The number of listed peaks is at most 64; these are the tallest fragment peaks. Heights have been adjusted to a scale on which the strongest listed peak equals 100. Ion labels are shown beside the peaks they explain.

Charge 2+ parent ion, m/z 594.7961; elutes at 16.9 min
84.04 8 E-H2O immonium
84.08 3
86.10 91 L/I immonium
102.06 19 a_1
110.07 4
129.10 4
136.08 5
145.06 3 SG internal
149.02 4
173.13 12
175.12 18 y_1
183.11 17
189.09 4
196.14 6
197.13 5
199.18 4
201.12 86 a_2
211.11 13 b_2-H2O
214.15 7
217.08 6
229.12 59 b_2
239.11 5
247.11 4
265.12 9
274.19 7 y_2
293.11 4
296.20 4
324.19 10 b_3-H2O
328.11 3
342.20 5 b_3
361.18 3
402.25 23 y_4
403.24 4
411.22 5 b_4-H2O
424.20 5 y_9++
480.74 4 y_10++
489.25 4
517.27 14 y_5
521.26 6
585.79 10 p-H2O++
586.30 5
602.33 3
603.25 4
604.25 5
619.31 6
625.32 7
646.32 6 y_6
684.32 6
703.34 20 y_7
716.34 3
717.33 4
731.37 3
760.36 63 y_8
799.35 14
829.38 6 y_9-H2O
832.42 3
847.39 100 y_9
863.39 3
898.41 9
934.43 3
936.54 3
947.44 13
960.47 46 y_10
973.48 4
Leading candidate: EVLSGGEDGAVR (firm, 99%)
Modified residues: none
Molecular formula: C48H81N15O20
Bonds covered: 9 of 11
Protein match: THO complex subunit 6 (THOC6, Q86W42)
Taxon: Homo sapiens
Observed mass: 1187.578 Da
Residues whose order the peaks leave open: E1-V2, G9-A10

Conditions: Derived from Homo sapiens. The sample: run type: fraction series; strain: Hep3B; material: cells; health: hepatocellular carcinoma; method: Q Exactive, data-dependent LC-MS/MS; fraction: fraction 14. MS2 fragmentation method: HCD.